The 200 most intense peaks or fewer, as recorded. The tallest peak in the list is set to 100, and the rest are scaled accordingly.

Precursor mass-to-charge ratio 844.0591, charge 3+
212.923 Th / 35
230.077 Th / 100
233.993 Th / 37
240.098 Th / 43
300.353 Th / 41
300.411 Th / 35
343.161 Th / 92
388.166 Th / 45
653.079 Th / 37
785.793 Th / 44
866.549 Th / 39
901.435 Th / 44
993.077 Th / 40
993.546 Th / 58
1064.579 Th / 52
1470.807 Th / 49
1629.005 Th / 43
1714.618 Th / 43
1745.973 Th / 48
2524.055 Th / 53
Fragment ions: 230.077 (b2), 343.161 (b3), 388.166 (internal-MQQ), 993.546 (y8), 1064.579 (y9)
Candidate: DNLMQQSFNMEQANYTIQNLK (low, 60%)
Measured neutral mass: 2529.155 Da

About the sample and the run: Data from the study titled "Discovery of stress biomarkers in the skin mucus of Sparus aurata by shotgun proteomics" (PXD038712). Material from Sparus aurata was analysed. Sample details: material: skin mucus; treatment: hypoxia. Cleavage enzyme: trypsin. Data acquired on Q Exactive.